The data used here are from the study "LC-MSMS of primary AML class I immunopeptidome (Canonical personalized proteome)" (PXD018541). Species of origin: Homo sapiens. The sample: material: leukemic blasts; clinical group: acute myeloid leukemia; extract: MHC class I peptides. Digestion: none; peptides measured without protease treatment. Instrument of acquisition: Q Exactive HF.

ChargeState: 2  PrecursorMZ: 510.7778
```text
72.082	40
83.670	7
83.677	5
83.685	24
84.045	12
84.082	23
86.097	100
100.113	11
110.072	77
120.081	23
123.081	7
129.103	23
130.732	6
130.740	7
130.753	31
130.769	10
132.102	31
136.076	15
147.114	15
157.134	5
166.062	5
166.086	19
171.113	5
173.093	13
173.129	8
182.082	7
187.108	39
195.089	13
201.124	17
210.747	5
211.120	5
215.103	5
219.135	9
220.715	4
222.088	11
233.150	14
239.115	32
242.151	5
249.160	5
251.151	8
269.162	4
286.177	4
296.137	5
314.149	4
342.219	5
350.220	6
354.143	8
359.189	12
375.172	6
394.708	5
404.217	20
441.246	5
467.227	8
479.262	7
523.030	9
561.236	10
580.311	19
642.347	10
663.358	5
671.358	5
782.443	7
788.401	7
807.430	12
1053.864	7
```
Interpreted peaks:
86.097	imm(L/I)
110.072	imm(H)
132.102	y1
211.120	a2
233.150	y2
239.115	b2
286.177	y3-H2O
354.143	b3
359.189	b6^2
394.708	b7^2
441.246	y4
467.227	b4
479.262	int(HDLL)
580.311	b5
782.443	y7
788.401	b7
Best candidate: THDLLHATL 99%
Chemical formula: C45H73N13O14
Theoretical neutral mass: 1019.5400 Da
Error: +1.0 ppm
Intensity explained: 38%
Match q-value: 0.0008
Source protein: Zinc finger protein 90 homolog (ZFP90, Q8TF47)
Protein positions: 109-117
Taxon: Homo sapiens
Precursor neutral mass: 1019.541 Da
Order not shown by the fragments: T1-H2